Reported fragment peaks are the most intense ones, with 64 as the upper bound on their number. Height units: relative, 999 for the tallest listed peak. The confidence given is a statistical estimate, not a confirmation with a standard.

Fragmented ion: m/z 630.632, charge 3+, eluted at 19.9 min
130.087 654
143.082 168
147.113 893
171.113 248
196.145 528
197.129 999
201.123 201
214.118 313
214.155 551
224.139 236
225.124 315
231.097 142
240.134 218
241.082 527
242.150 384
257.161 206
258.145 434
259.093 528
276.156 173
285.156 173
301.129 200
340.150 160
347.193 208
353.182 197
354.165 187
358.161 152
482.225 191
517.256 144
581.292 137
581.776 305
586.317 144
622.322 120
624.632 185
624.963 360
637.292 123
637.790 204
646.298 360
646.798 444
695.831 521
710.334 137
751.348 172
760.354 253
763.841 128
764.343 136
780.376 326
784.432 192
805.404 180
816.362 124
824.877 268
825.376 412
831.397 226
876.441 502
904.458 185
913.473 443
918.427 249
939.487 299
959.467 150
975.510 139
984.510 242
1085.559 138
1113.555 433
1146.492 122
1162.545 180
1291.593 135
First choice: QLEEVEEENSRSNAQK
Est. probability: 99%
Theoretical neutral mass: 1888.8763 Da
Cleavages seen: 8 of 15
Species: Sparus aurata
Neutral mass: 1888.874 Da
Residues the ladder does not order: Q1-L2, N9-Q15
Peak assignments:
130.087 654 y1-17
143.082 168 none
147.113 893 y1
171.113 248 none
196.145 528 none
197.129 999 none
201.123 201 none
214.118 313 none
214.155 551 a2
224.139 236 b2-18
225.124 315 b2-17
231.097 142 internal-EE-28
240.134 218 none
241.082 527 internal-EE-18
242.150 384 b2
257.161 206 y2-18
258.145 434 y2-17
259.093 528 internal-EE
276.156 173 none
285.156 173 none
301.129 200 none
340.150 160 internal-EEV-18
347.193 208 none
353.182 197 b3-18
354.165 187 b3-17
358.161 152 internal-EEV
482.225 191 b4-18
517.256 144 y9^2
581.292 137 b5-18
581.776 305 y10^2
586.317 144 none
622.322 120 none
624.632 185 precursor-18^3
624.963 360 precursor-17^3
637.292 123 y11-18^2
637.790 204 y11-17^2
646.298 360 y11^2
646.798 444 y11^2 13C
695.831 521 y12^2
710.334 137 b6-18
751.348 172 y13-18^2
760.354 253 y13^2
763.841 128 b13-18^2
764.343 136 b13-18^2 13C
780.376 326 none
784.432 192 none
805.404 180 none
816.362 124 y14-17^2
824.877 268 y14^2
825.376 412 y14^2 13C
831.397 226 none
876.441 502 none
904.458 185 y8
913.473 443 none
918.427 249 none
939.487 299 none
959.467 150 none
975.510 139 none
984.510 242 none
1085.559 138 none
1113.555 433 none
1146.492 122 none
1162.545 180 y10
1291.593 135 y11

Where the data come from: Sampled organism(s): Sparus aurata. Skin mucus diluted, solubilised with DTT/EDTA buffer, cleaned up with a 2D clean-up kit, SP3 preparation, trypsin/LysC digestion; nanoLC C18 (50 cm) on Q Exactive, positive DDA top-10 HCD. The sample: material: skin mucus; treatment: hypoxia. The enzyme used for digestion was trypsin. Acquisition was done on Q Exactive.